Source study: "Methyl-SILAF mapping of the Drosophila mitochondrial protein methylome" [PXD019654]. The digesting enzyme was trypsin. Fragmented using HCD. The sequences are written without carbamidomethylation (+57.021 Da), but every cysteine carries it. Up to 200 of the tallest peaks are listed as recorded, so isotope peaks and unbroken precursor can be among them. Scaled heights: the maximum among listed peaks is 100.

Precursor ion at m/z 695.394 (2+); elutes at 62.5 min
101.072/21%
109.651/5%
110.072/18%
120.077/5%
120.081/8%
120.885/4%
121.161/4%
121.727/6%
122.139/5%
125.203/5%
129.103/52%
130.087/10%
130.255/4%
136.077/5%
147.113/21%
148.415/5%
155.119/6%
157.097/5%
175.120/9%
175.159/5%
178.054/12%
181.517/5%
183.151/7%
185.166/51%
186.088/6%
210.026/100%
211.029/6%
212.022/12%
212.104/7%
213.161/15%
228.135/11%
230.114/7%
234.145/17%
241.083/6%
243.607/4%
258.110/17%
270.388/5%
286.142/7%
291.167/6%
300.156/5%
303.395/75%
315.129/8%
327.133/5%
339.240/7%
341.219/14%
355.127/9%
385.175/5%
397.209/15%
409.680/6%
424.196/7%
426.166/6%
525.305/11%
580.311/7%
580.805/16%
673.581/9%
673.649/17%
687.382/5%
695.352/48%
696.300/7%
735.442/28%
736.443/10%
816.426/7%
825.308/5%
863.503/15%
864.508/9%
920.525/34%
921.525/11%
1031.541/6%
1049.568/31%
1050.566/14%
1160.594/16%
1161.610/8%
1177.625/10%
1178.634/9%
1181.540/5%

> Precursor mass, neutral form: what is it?
1388.773 Da [(m/z − 1.00728) × 2].

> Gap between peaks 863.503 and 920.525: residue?
A difference of 57.022 is observed; it matches glycine (G), residue mass 57.021.

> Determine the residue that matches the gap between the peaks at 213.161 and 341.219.
The gap is 128.058, which matches glutamine (Q), residue mass 128.059.

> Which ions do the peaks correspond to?
y1-H2O	129.103
a2	185.166
y9	920.525
y10	1049.568
y6	735.442
Q immonium	101.072
y1	147.113
y2	234.145
y11-NH3^2	580.805
y11-NH3	1160.594
y3	397.209
b2	213.161
y8	863.503
y10 isotope	1050.566
b3	341.219
y9 isotope	921.525
y4	525.305
y11	1177.625
y6 isotope	736.443
y1-NH3	130.087
y8 isotope	864.508
y11 isotope	1178.634
int QEG	315.129
y11-H2O^2	580.311
int PIK	339.240
int GGA	186.088
Y immonium	136.077

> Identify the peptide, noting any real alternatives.
LVQEGGAPIKYSK
Reliability: near certain, 99%

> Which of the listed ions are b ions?
b2 and b3.

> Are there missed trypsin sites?
No cut occurred after K10, so the count is 1.

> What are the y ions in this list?
y1, y2, y3, y4, y6, y8, y9, y10 and y11.